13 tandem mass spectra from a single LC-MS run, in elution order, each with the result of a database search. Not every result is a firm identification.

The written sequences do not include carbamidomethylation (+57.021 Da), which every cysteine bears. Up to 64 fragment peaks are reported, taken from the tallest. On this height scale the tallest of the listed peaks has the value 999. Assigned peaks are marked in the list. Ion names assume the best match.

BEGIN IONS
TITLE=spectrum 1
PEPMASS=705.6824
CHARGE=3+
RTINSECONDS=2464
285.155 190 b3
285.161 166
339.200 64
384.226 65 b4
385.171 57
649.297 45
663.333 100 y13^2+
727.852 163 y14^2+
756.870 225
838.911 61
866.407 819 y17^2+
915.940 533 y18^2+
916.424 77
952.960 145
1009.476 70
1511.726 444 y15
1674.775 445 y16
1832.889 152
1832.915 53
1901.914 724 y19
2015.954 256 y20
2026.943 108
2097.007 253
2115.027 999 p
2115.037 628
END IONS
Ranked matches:
1. VNAVGYGESRPVADNAT[-18.0106]AEGR (confidence 10%)
2. VNAVGYGESRPVAD[-18.0106]NATAEGR (confidence 10%)
3. VNAVGYGES[-18.0106]RPVADNATAEGR (confidence 10%)
4. VNAVGYGESRPVADNATAE[-18.0106]GR (confidence 5%)
5. anything else (confidence 65%)

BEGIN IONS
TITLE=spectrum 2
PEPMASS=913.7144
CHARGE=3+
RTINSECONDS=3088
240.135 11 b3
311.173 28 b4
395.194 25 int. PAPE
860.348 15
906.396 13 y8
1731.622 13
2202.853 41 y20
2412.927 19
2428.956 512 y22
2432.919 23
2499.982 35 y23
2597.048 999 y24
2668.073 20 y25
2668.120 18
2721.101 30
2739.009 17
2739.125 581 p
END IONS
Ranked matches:
1. AAPAPEPVADVCSDSDNDGVCDNVDK with a sodium ion in place of a proton (+21.982 Da); the site is not settled (confidence 40%)
2. anything else (confidence 60%)

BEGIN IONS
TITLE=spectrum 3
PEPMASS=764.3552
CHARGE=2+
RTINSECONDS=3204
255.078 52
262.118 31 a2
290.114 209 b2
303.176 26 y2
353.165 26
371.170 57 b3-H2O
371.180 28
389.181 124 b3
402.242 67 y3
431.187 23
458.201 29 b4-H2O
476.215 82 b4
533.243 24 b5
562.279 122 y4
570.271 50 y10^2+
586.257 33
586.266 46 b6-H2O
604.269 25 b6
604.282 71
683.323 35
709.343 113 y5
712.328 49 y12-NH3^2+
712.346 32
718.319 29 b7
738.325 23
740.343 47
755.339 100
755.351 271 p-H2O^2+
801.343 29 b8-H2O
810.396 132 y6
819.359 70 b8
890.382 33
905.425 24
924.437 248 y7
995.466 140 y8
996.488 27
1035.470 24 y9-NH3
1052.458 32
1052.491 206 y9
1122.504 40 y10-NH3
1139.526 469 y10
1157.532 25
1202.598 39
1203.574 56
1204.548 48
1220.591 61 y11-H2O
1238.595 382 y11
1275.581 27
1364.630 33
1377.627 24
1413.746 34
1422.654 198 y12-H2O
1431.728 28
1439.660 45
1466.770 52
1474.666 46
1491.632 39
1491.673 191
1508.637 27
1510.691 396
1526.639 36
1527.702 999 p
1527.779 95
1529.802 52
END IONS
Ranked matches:
1. SW[+15.9949]VSGANTFCVQR (confidence 75%)
2. anything else (confidence 25%)

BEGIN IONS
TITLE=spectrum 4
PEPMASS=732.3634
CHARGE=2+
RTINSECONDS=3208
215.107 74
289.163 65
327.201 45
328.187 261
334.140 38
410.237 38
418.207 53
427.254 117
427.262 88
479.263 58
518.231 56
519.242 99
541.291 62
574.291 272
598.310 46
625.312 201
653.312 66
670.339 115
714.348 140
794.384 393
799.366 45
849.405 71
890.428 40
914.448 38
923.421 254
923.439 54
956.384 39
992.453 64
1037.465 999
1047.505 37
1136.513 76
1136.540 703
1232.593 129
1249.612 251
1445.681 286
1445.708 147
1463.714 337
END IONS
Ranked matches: not identified

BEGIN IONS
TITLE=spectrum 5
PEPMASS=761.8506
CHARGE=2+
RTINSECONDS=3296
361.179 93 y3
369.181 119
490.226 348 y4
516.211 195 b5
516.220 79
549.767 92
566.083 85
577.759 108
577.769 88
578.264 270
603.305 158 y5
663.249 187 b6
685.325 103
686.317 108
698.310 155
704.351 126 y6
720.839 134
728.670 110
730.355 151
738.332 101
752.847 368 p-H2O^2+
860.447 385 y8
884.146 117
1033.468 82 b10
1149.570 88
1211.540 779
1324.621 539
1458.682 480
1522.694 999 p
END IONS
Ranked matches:
1. [+27.9949]-GELGMM[+15.9949]VGTLEEGR (confidence 35%)
2. anything else (confidence 65%)

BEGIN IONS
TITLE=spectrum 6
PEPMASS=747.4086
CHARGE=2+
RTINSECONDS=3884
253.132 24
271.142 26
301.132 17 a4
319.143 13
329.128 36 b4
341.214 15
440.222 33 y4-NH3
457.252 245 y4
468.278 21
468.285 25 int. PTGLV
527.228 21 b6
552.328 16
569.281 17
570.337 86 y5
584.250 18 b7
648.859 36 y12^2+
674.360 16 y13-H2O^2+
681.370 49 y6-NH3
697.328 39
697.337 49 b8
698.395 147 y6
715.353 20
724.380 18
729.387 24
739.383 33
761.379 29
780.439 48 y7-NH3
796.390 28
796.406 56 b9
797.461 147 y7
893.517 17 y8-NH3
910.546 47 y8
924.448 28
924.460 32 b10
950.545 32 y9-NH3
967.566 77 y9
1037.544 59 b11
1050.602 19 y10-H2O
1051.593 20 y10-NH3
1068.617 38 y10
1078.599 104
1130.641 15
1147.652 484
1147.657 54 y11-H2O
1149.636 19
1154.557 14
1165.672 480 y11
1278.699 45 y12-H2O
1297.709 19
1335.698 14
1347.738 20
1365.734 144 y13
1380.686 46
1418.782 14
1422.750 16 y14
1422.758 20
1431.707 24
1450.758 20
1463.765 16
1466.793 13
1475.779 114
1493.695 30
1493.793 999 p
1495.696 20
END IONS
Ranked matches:
1. AGS[-18.0106]MPTGLVQIPNAR (confidence 90%)
Error: +13.8 ppm
Protein match: Virion protein (A0A6M4B7P5)
Order not fixed by the main ion series: P12-R15

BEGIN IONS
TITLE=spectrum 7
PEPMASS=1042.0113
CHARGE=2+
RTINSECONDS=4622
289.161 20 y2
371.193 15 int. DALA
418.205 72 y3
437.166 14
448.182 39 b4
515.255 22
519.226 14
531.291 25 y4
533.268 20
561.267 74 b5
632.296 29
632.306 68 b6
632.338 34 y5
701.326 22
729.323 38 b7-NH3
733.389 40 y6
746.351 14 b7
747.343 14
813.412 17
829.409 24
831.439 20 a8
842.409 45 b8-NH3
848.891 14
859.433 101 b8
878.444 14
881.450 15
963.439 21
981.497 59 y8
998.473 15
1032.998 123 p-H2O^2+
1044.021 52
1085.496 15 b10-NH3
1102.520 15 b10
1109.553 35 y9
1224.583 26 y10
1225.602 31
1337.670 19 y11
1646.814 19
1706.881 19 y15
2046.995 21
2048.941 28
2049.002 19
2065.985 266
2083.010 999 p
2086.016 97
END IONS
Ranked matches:
1. FNDALANLN[+0.9840]QTFTTLENR (confidence 90%)
2. FNDALANLNQ[+0.9840]TFTTLENR (confidence 5%)
Error: +3.0 ppm
Protein match: Internal (Core) protein (A0A6M4B765)
Order not fixed by the main ion series: F1-D3, T11-F12, N17-R18

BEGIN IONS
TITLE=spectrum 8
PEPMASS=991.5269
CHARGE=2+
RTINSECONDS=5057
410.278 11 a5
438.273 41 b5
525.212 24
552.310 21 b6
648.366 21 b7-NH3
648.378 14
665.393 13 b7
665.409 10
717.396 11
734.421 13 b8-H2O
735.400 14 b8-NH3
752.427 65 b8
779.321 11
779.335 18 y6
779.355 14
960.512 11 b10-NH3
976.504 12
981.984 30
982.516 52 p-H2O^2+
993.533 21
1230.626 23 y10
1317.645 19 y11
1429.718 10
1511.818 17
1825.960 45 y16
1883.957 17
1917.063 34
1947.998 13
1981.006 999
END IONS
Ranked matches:
1. VGPALNLSPQLIN[+0.9840]LM[+15.9949]NDR (confidence 45%)
2. VGPALNLSPQLINLM[+15.9949]N[+0.9840]DR (confidence 40%)
3. anything else (confidence 15%)
Protein match: Uncharacterized protein (A0A6M4B741)

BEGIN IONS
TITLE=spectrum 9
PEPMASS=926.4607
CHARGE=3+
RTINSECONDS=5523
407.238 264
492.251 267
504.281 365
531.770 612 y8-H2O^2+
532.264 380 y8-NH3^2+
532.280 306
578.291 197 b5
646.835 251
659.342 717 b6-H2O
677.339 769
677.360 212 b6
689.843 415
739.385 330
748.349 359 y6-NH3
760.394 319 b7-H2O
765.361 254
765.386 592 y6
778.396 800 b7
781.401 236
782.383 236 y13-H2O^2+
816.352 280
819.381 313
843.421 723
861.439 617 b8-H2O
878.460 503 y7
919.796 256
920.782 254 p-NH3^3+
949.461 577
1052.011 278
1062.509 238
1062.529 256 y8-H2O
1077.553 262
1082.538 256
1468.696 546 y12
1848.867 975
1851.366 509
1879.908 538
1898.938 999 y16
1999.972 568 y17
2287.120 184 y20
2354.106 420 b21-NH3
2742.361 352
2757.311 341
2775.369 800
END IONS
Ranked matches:
1. VDYLSVTTPYGISVSDW[+15.9949]IEQTYPK (confidence 40%)
2. anything else (confidence 60%)

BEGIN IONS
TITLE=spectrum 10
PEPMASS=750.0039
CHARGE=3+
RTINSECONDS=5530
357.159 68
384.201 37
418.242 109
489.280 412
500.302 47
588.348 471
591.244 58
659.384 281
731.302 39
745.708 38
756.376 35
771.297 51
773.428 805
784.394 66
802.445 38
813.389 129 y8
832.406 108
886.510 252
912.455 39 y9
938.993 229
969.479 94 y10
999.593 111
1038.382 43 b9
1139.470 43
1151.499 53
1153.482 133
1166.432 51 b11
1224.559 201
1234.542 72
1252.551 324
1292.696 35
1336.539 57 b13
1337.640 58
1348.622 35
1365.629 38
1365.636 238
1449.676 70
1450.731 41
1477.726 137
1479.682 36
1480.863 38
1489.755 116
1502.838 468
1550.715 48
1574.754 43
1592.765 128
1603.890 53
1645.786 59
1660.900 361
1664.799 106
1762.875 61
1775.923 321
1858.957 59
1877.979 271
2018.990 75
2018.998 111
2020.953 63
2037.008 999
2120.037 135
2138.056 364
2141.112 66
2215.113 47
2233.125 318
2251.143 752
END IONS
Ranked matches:
1. DN[-17.0265]GHQGEWMAGLGVGFNFGGSK (confidence 25%)
2. DNGHQ[-17.0265]GEWMAGLGVGFNFGGSK (confidence 10%)
3. anything else (confidence 65%)

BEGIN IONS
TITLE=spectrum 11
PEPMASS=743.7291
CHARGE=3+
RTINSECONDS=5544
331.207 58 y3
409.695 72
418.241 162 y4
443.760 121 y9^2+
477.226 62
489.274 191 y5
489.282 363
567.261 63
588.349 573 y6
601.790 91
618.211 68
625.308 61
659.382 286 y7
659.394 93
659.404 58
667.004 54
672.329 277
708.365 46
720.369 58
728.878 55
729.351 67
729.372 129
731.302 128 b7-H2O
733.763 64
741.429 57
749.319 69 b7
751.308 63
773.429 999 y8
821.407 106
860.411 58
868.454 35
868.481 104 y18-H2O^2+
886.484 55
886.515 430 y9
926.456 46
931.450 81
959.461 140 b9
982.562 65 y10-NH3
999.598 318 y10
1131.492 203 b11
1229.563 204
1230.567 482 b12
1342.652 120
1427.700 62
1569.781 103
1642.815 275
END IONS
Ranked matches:
1. ITCTN[+0.9840]GTPIDGVLINAVASVGR (confidence 90%)
Error: +8.2 ppm
Protein match: Tail fiber protein (A0A6M4B9N9)
Order not fixed by the main ion series: I1-T7, P8-I9, D10-G11, V20-R22

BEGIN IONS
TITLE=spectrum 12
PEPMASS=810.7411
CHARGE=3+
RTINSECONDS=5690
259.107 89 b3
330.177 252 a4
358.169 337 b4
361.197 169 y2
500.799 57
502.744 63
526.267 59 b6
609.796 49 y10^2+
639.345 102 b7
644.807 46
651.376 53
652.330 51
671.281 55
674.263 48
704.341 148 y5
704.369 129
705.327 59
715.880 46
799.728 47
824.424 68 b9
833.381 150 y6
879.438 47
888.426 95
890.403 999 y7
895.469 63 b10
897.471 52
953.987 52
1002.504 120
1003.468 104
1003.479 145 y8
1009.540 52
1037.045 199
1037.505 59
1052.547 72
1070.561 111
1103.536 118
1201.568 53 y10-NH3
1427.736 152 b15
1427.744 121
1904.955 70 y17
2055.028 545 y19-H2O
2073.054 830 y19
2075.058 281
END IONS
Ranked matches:
1. NSGVPALGQALGFNTIGEDLN[+0.9840]WR (confidence 95%)
Error: +1.6 ppm
Order not fixed by the main ion series: N1-G3, P5-A6, G8-Q9, L11-F13, N14-T15, D19-N21, W22-R23

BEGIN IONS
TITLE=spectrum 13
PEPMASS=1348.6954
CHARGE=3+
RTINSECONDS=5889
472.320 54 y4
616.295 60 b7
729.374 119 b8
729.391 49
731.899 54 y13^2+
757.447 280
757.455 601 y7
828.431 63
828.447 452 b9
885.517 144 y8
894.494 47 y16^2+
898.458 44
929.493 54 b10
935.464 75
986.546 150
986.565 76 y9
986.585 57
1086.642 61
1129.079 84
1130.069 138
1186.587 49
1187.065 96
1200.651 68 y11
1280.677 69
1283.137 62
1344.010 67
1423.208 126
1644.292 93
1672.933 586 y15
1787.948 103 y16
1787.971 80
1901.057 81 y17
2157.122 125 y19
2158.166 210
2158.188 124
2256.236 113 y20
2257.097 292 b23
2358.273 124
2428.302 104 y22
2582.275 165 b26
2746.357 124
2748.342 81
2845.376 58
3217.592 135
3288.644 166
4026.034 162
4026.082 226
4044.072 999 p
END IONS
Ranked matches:
1. SAVTEGALVTN[+0.9840]GQANAMATVQQLDPIYVDVTQPSTALLR (confidence 60%)
2. SAVTEGALVTNGQAN[+0.9840]AMATVQQLDPIYVDVTQPSTALLR (confidence 15%)
3. anything else (confidence 25%)

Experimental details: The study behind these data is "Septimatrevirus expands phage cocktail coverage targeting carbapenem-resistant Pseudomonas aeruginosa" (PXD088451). Proteins extracted in SDT buffer at 95°C, FASP digestion with trypsin, peptides extracted with formic acid/acetonitrile into PEG-preloaded vials; nanoLC (RSLC, 2-column, 108 min) DDA on timsTOF HT. Digestion enzyme: trypsin. MS used: timsTOF HT.